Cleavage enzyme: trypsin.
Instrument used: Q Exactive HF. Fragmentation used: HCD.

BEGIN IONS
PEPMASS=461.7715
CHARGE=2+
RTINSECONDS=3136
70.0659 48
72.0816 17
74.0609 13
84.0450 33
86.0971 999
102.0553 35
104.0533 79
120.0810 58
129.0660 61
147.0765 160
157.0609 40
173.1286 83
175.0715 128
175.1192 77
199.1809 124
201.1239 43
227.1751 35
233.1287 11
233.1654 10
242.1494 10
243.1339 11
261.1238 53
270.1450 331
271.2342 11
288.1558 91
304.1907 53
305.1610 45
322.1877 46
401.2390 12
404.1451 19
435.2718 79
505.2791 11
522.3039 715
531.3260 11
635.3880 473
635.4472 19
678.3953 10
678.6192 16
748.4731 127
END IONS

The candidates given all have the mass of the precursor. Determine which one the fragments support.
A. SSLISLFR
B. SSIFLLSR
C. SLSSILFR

Which one? A, SSLISLFR.

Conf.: very high, 99%
Matched peaks: y1 175.12, y2 322.19, y3 435.27, y4 522.30, y5 635.39, y6 748.47, b2 175.07, b3 288.16, b4 401.24, y2-NH3 305.16, y4-NH3 505.28, b2-H2O 157.06, b3-H2O 270.15, a2 147.08, int(SL-CO) 173.13, int(LI-CO) 199.18, int(SL) 201.12, int(LI) 227.18, imm. L/I 86.10, imm. F 120.08